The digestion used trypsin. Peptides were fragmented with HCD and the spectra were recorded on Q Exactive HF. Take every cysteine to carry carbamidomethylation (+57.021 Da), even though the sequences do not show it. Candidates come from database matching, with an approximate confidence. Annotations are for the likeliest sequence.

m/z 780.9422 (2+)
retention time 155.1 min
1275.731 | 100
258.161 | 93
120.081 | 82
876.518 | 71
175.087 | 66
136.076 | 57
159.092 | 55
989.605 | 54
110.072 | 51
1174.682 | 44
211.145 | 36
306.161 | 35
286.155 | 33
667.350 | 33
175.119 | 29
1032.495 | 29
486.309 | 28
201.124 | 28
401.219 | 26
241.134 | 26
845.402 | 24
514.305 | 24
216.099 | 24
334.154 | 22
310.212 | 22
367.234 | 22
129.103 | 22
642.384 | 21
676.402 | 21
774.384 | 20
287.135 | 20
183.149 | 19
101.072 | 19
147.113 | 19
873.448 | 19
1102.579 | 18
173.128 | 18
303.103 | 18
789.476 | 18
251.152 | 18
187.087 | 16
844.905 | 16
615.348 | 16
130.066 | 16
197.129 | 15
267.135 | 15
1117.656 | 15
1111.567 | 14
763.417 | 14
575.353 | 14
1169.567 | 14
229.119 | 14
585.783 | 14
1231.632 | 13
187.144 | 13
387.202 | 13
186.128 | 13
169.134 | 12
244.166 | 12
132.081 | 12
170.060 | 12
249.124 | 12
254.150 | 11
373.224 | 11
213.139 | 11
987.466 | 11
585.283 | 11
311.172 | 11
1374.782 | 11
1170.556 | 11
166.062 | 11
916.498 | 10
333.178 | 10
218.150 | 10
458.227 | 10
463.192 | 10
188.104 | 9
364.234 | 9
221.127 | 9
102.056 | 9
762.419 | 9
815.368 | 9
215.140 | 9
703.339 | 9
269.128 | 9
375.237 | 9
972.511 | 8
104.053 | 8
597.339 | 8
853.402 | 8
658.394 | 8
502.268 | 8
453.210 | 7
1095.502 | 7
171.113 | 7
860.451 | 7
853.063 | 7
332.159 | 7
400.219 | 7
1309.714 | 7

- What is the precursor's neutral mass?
  Using (m/z − 1.00728) × 2, the mass is 1559.870 Da.

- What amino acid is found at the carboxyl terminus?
  Arginine, symbol R.

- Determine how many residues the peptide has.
  The peptide has 14 residues.

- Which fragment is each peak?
  m/z 175.119: y1
m/z 375.237: y3
m/z 575.353: y5
m/z 676.402: y6
m/z 876.518: y8
m/z 989.605: y9
m/z 1117.656: y10
m/z 1174.682: y11
m/z 1275.731: y12
m/z 286.155: b2
m/z 387.202: b3
m/z 658.394: y6-H2O
m/z 258.161: a2
m/z 287.135: internal TGQ
m/z 400.219: internal TGQL
m/z 101.072: imm. Q
m/z 159.092: imm. W

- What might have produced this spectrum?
  1. WVTGQLSLTSLSLR [very strong]

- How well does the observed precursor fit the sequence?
  +1.7 ppm, based on a calculated m/z of 780.9408.

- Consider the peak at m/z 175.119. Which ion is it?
  Identity of m/z 175.119: y1 - the last residue (R), charge 1+.

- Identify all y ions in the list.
  y1, y3, y5, y6, y8, y9, y10, y11 and y12.

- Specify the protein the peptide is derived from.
  Synaptosomal-associated protein 47 (SNAP47, Q5SQN1), residues 67 to 80.